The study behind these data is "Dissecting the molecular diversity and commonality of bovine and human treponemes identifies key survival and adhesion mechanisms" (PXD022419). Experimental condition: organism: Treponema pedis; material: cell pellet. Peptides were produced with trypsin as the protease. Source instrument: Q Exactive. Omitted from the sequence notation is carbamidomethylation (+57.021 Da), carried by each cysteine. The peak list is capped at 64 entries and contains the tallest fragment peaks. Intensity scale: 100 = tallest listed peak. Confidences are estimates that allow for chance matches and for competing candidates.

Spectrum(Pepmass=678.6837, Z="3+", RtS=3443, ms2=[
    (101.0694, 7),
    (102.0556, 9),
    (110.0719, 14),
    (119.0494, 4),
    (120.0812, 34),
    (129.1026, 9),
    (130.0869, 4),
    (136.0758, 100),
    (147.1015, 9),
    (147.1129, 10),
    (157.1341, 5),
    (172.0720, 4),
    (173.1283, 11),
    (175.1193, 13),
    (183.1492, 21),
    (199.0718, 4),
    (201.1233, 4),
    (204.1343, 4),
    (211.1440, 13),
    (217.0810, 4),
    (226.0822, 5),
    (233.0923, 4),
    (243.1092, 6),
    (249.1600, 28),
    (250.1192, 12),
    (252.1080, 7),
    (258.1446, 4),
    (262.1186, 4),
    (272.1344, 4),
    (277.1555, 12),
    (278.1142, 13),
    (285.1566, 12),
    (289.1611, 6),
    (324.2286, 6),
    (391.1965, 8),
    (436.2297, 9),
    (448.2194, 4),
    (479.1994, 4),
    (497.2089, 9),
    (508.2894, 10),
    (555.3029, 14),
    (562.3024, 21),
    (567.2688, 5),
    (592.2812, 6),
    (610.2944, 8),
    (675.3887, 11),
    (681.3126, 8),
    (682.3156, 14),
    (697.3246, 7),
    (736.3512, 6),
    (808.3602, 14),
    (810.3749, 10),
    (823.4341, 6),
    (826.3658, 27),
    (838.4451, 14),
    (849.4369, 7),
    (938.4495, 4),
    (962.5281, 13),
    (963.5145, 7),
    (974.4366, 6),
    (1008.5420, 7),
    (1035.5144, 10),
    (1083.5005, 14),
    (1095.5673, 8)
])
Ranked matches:
#1 HNGTSISEISGIYLGNIMK	almost certain
PTMs: none; Error: +2.0 ppm; Intensity explained: 56%; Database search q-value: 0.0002; Protein match: Carbon starvation protein CstA (TPE_1676, S6A0F6); Measured neutral mass: 2033.029 Da
Fragment annotation: 102.06 is imm. E, 110.07 is imm. H, 129.10 is y1-18, 130.09 is y1-17, 136.08 is imm. Y, 147.11 is y1, 172.07 is int(NG), 173.13 is int(SI-28), 199.07 is int(SE-18), 201.12 is int(SI), 217.08 is int(SE), 249.16 is int(IY-28), 252.11 is b2, 258.14 is int(ISG), 277.16 is int(IY), 285.16 is int(LGN), 448.22 is int(YLGN), 479.20 is b5-18, 497.21 is b5, 562.30 is y5, 592.28 is b6-18, 610.29 is b6, 675.39 is y6, 697.32 is b7, 808.36 is b8-18, 826.37 is b8, 838.45 is y7, 1008.54 is y9, 1083.50 is b11, 1095.57 is y10